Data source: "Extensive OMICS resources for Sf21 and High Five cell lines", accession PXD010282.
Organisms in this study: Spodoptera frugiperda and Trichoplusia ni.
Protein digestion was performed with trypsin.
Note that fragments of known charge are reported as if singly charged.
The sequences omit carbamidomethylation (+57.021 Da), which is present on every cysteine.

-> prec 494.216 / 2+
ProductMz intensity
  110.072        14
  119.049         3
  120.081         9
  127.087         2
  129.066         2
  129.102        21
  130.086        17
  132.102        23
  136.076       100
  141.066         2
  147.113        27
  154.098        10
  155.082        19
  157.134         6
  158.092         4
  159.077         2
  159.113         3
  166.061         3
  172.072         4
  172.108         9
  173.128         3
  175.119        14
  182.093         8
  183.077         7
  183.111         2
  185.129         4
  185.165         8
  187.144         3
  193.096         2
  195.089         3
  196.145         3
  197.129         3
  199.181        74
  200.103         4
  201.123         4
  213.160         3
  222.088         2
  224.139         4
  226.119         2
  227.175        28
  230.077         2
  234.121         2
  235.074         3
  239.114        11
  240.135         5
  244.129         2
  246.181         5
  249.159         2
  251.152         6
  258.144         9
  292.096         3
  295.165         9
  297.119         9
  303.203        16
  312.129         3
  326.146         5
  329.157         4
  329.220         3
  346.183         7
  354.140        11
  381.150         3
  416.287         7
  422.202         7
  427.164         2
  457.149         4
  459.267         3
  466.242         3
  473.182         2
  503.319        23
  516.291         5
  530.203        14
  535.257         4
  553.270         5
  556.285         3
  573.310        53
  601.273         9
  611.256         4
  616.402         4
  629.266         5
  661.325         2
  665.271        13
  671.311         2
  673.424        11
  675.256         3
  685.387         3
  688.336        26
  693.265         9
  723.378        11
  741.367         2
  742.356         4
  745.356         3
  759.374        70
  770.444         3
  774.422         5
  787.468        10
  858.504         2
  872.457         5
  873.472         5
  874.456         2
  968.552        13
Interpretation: THSM(ox)GYYL (0.50); alternatively THSM(ox)GYYI (0.50)
I/L variants: identical fragment masses.
Precursor neutral mass: 986.417 Da
Peaks accounted for (first sequence): 110.07 is immonium H, 132.10 is y1, 136.08 is immonium Y, 239.11 is b2, 292.10 is internal SM(ox)G, 295.17 is y2, 326.15 is b3, 473.18 is b4, 530.20 is b5, 629.27 is b6-CH4SO, 665.27 is a6, 675.26 is b6-H2O, 693.27 is b6